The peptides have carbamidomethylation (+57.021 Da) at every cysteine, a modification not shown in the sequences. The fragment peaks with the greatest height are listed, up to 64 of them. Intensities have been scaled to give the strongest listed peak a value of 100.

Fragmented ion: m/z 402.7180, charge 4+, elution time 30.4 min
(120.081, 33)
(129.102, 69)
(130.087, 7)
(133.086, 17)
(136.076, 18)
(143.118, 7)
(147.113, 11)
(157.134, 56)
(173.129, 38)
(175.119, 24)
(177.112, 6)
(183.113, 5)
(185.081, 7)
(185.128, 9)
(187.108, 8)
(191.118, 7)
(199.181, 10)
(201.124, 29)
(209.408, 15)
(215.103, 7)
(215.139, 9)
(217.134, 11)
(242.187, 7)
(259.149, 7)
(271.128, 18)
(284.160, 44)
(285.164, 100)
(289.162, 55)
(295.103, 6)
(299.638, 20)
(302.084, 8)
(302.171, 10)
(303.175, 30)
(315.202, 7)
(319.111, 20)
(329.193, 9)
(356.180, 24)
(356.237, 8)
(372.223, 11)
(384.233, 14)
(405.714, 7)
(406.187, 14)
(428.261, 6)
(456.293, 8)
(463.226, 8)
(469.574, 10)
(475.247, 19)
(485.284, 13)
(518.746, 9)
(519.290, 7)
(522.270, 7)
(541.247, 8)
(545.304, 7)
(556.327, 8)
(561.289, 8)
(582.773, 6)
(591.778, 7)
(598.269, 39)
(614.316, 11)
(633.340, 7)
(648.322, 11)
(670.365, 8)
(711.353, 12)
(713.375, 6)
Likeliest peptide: AIKLEQDVLGHN(+0.98)NR [95%]
PTMs: deamidation on N12
Molecular formula: C68H114N22O23
Bond coverage: 10 of 13
Protein: Hydrogenase maturation factor HypB (hypB, P31902)
Residues: 70-83
Species: Cupriavidus necator
Stretches of unproven order: A1-I2, E5-Q6, H11-N12
Fragment annotation:
157.134 → a2
175.119 → y1
185.128 → b2
271.128 → y4++
289.162 → y2
299.638 → y5++
356.180 → y6++
405.714 → y7++
463.226 → y8++
475.247 → y12+++
518.746 → y9-NH3++
541.247 → y4
582.773 → y10-H2O++
591.778 → y10++
598.269 → y5
648.322 → y11++
711.353 → y6

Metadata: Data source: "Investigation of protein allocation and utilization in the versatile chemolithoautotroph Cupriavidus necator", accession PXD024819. Species: Cupriavidus necator H16. Sample conditions: strain: H16 (DSM 428); genome: GCA_000009285.2; material: whole cells; setting: chemostat steady state; medium: minimal medium, ammonium limitation (fructose carbon source); dilution rate: 0.25 per hour. Proteins were digested with trypsin. Instrument and fragmentation method: Q Exactive HF, HCD.